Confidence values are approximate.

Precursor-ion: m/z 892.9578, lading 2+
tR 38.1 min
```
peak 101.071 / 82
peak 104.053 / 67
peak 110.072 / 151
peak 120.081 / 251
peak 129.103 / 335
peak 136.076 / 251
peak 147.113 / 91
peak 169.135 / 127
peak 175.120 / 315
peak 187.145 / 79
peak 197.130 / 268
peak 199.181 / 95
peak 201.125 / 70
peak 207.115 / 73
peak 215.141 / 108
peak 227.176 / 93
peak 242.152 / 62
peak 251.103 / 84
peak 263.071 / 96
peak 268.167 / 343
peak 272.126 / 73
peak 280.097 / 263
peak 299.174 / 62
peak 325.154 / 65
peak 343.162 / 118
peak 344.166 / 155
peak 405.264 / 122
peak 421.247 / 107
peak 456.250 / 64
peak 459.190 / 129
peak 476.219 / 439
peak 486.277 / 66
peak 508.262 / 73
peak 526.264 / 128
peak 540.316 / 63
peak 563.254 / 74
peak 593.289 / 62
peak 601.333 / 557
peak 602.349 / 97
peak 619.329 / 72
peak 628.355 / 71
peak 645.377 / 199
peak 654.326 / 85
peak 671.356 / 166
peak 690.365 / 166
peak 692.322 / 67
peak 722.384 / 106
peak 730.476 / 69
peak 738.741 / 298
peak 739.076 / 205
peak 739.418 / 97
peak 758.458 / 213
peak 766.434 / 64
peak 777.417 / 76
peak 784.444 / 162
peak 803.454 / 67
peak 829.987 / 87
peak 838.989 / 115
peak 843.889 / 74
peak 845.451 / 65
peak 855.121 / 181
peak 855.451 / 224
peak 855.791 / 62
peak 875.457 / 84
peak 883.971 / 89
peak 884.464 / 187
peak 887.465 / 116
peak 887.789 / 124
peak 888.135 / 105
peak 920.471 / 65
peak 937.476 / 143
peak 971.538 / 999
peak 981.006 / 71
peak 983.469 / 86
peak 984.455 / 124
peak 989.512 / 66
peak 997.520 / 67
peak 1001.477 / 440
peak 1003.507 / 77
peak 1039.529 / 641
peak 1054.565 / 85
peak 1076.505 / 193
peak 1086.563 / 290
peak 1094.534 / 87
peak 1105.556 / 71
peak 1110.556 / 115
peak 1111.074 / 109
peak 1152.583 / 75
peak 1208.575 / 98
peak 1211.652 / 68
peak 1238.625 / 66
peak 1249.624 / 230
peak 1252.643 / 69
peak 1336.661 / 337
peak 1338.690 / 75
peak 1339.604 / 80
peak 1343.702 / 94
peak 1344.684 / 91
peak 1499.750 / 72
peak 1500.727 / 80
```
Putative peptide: LTAYSYDPALAAEMLR, 99%
Modifications: none; Mass error: +11.0 ppm; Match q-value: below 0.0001; Taxon: Nitratidesulfovibrio vulgaris; Precursor neutral mass: 1783.901 Da
Explained peaks:
y1 175.120
y5 619.329
y6 690.365
y7 803.454
y9 971.538
y9++ 486.277
y10 1086.563
y11 1249.624
y12 1336.661
y13 1499.750
b2 215.141
b2-H2O 197.130
b3-H2O 268.167
a2 187.145
int. AAE 272.126
immonium M 104.053
immonium Y 136.076

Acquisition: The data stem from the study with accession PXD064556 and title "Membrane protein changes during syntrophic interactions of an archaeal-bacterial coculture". The study covers Nitratidesulfovibrio vulgaris str. Hildenborough and Methanococcus maripaludis S2. Conditions of this sample: material: whole cells; medium: CCMA medium, anaerobic, 37 °C; time: stationary phase. Peptides were generated by digestion with trypsin. Run on Orbitrap Exploris 480, fragmented with HCD.